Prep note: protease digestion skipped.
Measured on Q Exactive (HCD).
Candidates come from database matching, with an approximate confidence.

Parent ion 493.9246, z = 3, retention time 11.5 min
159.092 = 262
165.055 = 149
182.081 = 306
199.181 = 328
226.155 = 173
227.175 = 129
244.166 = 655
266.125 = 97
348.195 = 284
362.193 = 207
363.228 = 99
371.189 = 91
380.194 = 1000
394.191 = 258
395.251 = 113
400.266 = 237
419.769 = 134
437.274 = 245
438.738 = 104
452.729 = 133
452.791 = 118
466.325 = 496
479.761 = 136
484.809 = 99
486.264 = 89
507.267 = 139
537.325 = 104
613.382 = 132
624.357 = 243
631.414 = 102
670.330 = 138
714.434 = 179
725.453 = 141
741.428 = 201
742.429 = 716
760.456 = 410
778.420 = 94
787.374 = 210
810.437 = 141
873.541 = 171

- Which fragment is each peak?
  400.27 = y3 +PRK | 537.33 = y4 +H | 624.36 = y5 +S | 810.44 = y6 +W | 266.13 = b2 +HQ | 507.27 = b4 +QL | 670.33 = b5 +Y | 159.09 = immonium W

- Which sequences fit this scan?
  HQQLYWSHPRK
Reliability: 0.99

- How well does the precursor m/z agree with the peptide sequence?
  Calculated m/z: 493.9250; error: -0.8 ppm.